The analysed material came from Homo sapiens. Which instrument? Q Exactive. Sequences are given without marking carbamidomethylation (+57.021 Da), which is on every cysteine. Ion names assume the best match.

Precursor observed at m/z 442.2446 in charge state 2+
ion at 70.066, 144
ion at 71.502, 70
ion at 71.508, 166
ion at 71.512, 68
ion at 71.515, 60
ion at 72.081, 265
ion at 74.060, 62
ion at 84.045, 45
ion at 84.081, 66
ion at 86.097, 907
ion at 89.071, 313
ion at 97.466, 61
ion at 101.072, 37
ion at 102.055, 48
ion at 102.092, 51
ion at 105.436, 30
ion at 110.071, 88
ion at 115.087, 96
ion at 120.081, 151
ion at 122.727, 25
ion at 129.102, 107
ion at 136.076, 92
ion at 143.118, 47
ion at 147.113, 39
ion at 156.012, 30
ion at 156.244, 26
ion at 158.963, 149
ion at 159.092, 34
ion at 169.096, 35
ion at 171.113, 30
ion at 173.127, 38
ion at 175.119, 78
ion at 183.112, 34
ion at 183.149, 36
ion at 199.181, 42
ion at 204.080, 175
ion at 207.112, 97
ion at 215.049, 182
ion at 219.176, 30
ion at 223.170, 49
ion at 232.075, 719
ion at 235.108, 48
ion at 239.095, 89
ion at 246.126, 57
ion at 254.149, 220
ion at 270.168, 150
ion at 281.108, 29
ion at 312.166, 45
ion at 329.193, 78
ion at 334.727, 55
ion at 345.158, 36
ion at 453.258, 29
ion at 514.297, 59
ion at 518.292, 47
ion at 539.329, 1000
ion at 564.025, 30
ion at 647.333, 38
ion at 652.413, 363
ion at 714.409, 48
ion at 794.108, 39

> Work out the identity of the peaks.
175.12 -> y1 +R | 329.19 -> y3 +GP | 539.33 -> y5 +PL | 270.17 -> y5 2+ | 652.41 -> y6 +L | 232.08 -> b2 +AC | 345.16 -> b3 +L | 312.17 -> y3-NH3 | 204.08 -> a2 | 143.12 -> internal LG-CO | 171.11 -> internal LG | 70.07 -> imm. P | 86.10 -> imm. L/I

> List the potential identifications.
ACLPLGPR
Certainty: near certain, 98%
Competing matches: none found

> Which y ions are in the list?
y1, y3, y5 and y6.

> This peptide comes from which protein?
Protein fuzzy homolog (FUZ, Q9BT04), residues 277 to 284.

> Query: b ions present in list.
b2 and b3.

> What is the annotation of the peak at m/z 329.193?
The ion y3 gives the peak at m/z 329.193; it corresponds to the last 3 residues (GPR), charge 1+.